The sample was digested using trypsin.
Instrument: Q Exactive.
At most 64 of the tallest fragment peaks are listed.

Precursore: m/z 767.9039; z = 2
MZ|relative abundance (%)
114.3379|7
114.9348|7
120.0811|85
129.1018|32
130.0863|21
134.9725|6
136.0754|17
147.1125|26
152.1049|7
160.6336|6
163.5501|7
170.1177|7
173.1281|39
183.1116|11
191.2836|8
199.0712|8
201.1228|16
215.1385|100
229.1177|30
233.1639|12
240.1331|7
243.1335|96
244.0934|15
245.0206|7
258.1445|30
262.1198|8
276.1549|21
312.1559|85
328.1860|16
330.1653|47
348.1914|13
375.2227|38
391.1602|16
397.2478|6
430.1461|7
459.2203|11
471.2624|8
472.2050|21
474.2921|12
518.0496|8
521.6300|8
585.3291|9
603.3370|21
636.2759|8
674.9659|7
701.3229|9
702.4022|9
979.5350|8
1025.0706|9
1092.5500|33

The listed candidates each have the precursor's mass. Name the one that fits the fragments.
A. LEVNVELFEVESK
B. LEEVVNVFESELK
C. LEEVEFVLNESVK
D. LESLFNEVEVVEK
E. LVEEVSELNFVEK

Candidate D.

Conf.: 99%
Fragment annotation:
  120.08 F immonium
  129.10 y1-H2O
  130.09 y1-NH3
  147.11 y1
  173.13 internal-SL-CO
  183.11 internal-SL-H2O
  201.12 internal-SL
  215.14 a2
  229.12 internal-EV
  243.13 b2
  244.09 internal-NE
  258.14 y2-H2O
  262.12 internal-FN
  276.15 y2
  312.16 b3-H2O
  328.19 internal-VEV
  330.17 b3
  348.19 internal-SLF
  375.22 y3
  391.16 internal-FNE
  472.21 internal-NEVE
  474.29 y4
  585.33 y5-H2O
  603.34 y5
  702.40 y6
  1092.55 y9